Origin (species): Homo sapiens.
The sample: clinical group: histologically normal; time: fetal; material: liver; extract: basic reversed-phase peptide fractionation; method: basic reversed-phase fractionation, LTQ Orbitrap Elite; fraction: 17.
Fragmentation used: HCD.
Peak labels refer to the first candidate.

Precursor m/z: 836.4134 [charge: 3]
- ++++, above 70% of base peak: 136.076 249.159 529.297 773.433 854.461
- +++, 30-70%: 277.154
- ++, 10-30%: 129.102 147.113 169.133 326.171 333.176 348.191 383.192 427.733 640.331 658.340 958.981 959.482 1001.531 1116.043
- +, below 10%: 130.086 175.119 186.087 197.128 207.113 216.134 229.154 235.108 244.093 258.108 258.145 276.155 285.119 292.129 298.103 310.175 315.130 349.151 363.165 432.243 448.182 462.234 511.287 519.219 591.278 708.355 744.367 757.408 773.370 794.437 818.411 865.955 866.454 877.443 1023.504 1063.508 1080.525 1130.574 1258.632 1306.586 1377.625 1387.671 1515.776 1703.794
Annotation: 147.11 = y1 | 276.16 = y2 | 333.18 = y3 | 432.24 = y4 | 529.30 = y5 | 658.34 = y6 | 757.41 = y7 | 854.46 = y8 | 427.73 = y8++ | 1001.53 = y9 | 1130.57 = y10 | 1258.63 = y11 | 1387.67 = y12 | 1515.78 = y13 | 865.96 = y15++ | 958.98 = y17++ | 1023.50 = y18++ | 1080.53 = y19++ | 1116.04 = y20++ | 744.37 = y20+++ | 277.15 = b2 | 348.19 = b3 | 462.23 = b4 | 591.28 = b5 | 129.10 = y1-H2O | 130.09 = y1-NH3 | 258.15 = y2-H2O | 511.29 = y5-H2O | 640.33 = y6-H2O | 249.16 = a2 | 169.13 = int PV-CO | 186.09 = int AN | 197.13 = int PV | 207.11 = int YA-CO | 216.13 = int SK | 235.11 = int YA | 244.09 = int NE | 258.11 = int EQ | 315.13 = int ANE | 326.17 = int PVE | 349.15 = int YAN | 383.19 = int EPVG | 136.08 = imm. Y | 866.45 = y15++ 13C | 959.48 = y17++ 13C
First choice: LYANEGESKKEQEFPVEPVGEK
Estimated confidence: confident
Modified residues: none
Chemical formula: C111H171N27O39
Monoisotopic mass: 2506.2227 Da
Source protein: Rho-associated protein kinase 2 (ROCK2, O75116)
Organism: Homo sapiens
Observed mass: 2506.218 Da